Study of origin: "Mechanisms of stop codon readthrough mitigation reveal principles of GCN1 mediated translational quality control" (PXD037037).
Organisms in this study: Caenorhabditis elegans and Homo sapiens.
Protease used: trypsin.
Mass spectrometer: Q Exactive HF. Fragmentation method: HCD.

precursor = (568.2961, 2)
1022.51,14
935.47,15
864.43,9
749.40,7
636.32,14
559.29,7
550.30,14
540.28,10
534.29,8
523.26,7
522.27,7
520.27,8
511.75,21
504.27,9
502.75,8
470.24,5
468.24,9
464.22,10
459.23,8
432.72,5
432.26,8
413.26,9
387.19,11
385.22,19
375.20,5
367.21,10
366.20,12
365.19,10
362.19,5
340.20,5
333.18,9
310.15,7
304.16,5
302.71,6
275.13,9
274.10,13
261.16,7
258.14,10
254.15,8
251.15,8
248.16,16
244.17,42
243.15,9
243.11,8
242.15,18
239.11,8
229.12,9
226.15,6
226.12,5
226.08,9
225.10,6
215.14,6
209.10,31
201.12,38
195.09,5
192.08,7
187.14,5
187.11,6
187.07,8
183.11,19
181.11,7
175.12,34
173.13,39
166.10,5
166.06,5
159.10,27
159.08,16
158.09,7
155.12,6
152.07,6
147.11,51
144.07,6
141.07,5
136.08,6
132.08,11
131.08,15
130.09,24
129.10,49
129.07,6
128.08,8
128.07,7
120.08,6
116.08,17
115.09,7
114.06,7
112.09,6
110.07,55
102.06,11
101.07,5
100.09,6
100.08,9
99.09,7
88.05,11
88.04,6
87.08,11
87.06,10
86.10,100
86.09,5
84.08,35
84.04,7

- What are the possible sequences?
  1) LSADINHHTK (confidence 0.99)

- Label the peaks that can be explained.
  84.08 immonium K-NH3
86.10 immonium L/I
87.06 immonium N
88.04 immonium D
110.07 immonium H
129.10 y1-H2O
130.09 y1-NH3
131.08 internal SA-CO
141.07 internal SA-H2O
147.11 y1
159.08 internal SA
173.13 a2
183.11 b2-H2O
187.07 internal AD
201.12 b2
229.12 internal DI
239.11 internal HT
244.17 a3
248.16 y2
254.15 b3-H2O
274.10 internal SAD
275.13 internal HH
310.15 y5-NH3^2
365.19 internal INH
366.20 y6-H2O^2
367.21 y3-H2O
375.20 y6^2
385.22 y3
387.19 b4
432.72 y7^2
459.23 y8-H2O^2
468.24 y8^2
502.75 y9-H2O^2
504.27 y4-H2O
511.75 y9^2
522.27 y4
559.29 precursor-H2O^2
636.32 y5
749.40 y6
864.43 y7
935.47 y8
1022.51 y9

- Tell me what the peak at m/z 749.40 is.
  At m/z 749.40 the ion is y6, which denotes the last 6 residues (INHHTK), charge 1+.

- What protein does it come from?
  ADP/ATP translocase (C47E12.2, Q18683, Caenorhabditis elegans), residues 154 to 163.

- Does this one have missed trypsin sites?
  It has none.